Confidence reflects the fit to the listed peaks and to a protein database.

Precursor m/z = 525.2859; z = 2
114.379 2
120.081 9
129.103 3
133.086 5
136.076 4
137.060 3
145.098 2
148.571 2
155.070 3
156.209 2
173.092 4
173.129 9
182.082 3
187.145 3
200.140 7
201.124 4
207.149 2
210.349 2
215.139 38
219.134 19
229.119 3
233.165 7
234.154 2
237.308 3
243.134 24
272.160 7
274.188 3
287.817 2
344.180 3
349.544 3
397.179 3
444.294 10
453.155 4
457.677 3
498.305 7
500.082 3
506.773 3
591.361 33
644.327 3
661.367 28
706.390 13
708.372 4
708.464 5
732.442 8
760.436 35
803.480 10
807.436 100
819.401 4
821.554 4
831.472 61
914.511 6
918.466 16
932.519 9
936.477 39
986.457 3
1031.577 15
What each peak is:
- 807.436: y7
- 936.477: y8
- 215.139: a2
- 591.361: y5
- 243.134: b2
- 918.466: y8-H2O
- 706.390: y6
- 444.294: y4
- 120.081: imm F
- 344.180: b3
- 274.188: y2
Ranking:
  IETDFGLRV: 99%
Mods: none
Calculated monoisotopic mass: 1048.5553 Da
Explained intensity: 47%
Bonds covered: 6 of 8
Protein match: IgGFc-binding protein (FCGBP, Q9Y6R7)
Neutral mass: 1048.557 Da

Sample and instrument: Sample organism: Homo sapiens. Conditions of this sample: material: primary tumor tissue (large intestine); clinical group: mucinous adenocarcinoma; extract: HLA class I peptides (W6/32 immunoprecipitation). The peptides under study were measured in the absence of a protease digestion step. The mass spectrometer used for acquisition was Orbitrap Ascend.